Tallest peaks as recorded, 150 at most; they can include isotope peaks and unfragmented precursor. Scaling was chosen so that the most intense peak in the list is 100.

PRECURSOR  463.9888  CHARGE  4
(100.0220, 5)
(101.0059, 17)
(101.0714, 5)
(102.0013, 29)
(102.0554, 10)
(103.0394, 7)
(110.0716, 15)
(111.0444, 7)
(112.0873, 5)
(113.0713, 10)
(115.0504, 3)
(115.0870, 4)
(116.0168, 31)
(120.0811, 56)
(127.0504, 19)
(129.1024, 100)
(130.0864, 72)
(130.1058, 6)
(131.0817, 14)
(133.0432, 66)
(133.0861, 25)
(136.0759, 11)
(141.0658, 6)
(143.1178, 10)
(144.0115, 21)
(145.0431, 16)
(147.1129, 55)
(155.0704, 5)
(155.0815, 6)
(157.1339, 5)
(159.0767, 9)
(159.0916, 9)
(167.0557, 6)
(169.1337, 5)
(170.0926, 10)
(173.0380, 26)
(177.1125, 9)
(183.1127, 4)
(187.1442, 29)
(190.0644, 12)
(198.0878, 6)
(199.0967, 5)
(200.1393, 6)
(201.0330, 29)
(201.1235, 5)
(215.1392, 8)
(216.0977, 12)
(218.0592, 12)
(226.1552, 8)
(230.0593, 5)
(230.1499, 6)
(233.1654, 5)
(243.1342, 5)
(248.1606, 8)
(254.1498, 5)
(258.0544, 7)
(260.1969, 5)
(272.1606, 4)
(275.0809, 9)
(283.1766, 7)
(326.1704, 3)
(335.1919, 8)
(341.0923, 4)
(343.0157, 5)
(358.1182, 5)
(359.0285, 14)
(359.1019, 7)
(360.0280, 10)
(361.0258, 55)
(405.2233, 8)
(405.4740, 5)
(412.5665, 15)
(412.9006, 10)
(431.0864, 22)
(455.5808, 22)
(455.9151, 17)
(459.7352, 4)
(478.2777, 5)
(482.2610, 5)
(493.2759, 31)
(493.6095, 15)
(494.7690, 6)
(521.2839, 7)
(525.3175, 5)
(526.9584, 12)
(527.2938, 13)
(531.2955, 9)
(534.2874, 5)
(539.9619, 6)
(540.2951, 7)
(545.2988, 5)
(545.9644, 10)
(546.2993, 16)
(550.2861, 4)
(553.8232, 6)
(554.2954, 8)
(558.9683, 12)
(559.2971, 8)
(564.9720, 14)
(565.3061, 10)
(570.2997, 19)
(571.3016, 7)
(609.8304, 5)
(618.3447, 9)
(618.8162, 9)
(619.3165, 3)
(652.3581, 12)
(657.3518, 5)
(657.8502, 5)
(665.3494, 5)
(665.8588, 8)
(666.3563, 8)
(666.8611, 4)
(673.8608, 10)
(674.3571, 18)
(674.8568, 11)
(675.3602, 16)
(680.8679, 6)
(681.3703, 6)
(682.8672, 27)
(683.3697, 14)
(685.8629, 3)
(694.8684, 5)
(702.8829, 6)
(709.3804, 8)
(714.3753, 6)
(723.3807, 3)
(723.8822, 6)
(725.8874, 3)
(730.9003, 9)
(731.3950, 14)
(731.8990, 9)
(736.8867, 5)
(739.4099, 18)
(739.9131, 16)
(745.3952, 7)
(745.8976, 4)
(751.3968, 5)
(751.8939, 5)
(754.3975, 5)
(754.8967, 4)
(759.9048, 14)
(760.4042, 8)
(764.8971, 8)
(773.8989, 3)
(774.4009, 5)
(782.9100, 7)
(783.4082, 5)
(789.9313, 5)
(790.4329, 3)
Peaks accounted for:
| m/z | ion |
|---|---|
| 147.1129 | y1 +K |
| 248.1606 | y2 +T |
| 335.1919 | y3 +S |
| 482.2610 | y4 +F |
| 553.8232 | y9^2+ |
| 618.3447 | y10^2+ +E |
| 412.5665 | y10^3+ |
| 682.8672 | y11^2+ +E |
| 455.5808 | y11^3+ |
| 739.4099 | y12^2+ +L |
| 493.2759 | y12^3+ |
| 789.9313 | y13^2+ +T |
| 526.9584 | y13^3+ |
| 545.9644 | y14^3+ +G |
| 564.9720 | y15^3+ +G |
| 218.0592 | b2 +C(+57.02)G |
| 275.0809 | b3 +G |
| 129.1024 | y1-H2O |
| 130.0864 | y1-NH3 |
| 230.1499 | y2-H2O |
| 609.8304 | y10-NH3^2+ |
| 673.8608 | y11-H2O^2+ |
| 674.3571 | y11-NH3^2+ |
| 730.9003 | y12-NH3^2+ |
| 358.1182 | b4-H2O |
| 133.0432 | a1 |
| 190.0644 | a2 |
| 459.7352 | prec-NH3^4+ |
| 198.0878 | internal-GGT-H2O |
| 216.0977 | internal-GGT |
| 254.1498 | internal-GTL-H2O |
| 272.1606 | internal-GTL |
| 101.0714 | imm Q |
| 102.0554 | imm E |
| 112.0873 | imm R-NH3 |
| 120.0811 | imm F |
| 130.1058 | y1-H2O 13C |
| 412.9006 | y10^3+ 13C |
| 455.9151 | y11^3+ 13C |
| 493.6095 | y12^3+ 13C |
| 527.2938 | y13^3+ 13C |
| 546.2993 | y14^3+ 13C |
| 565.3061 | y15^3+ 13C |
| 674.8568 | y11-NH3^2+ 13C |
| 675.3602 | y11-NH3^2+ 13C2 |
| 683.3697 | y11^2+ 13C |
| 739.9131 | y12^2+ 13C |
| 790.4329 | y13^2+ 13C |
Top candidate: C(+57.02)GGTLEERAQRLFSTK
Estimated probability: 99%
Also possible: n/a
Mods: carbamidomethylation on C1
Molecular formula: C77H129N25O26S
Calculated mass: 1851.9261 Da
Mass error: -0.0 ppm
Matched intensity: 47%
Bonds covered: 11 of 15
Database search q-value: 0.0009
Organism: Mus musculus
Precursor neutral mass: 1851.926 Da

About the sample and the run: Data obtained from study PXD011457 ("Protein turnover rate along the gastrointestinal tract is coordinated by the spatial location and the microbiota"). The sample was sourced from Mus musculus. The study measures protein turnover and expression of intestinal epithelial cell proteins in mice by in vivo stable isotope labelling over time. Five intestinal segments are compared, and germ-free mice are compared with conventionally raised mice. Conditions of this sample: fraction: SAX fraction pH 11. The proteins underwent trypsin digestion. Fragmented using HCD.